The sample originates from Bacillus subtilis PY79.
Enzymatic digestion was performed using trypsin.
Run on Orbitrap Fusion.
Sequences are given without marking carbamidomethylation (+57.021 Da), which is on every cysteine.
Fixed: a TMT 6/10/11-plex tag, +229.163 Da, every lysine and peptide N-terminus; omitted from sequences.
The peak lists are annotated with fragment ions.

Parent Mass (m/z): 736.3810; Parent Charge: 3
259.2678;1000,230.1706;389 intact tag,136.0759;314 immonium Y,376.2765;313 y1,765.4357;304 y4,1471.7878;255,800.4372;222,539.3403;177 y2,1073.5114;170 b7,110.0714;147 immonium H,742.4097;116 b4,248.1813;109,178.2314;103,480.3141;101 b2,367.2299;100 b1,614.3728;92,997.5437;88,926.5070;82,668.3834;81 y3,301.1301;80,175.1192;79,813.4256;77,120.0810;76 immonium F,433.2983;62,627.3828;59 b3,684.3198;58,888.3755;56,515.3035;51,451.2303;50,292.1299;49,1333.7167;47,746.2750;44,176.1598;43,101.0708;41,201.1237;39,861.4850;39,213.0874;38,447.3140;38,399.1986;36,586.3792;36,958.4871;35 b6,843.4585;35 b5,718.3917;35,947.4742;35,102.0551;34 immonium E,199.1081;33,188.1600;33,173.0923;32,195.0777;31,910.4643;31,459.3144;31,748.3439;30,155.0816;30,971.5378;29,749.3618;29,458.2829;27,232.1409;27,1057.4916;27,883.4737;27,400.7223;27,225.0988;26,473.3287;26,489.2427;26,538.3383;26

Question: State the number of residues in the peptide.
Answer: Residues: 15.

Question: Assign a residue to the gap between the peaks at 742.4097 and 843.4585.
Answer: gap=101.0488; residue=threonine (T); residue mass=101.0477

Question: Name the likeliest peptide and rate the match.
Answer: HIFN[Deamidated]TN[Deamidated]DVGNVPEYK - 99%

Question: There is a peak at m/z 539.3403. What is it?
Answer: The identity of the m/z 539.3403 peak is y2: the last 2 residues (YK), charge 1+.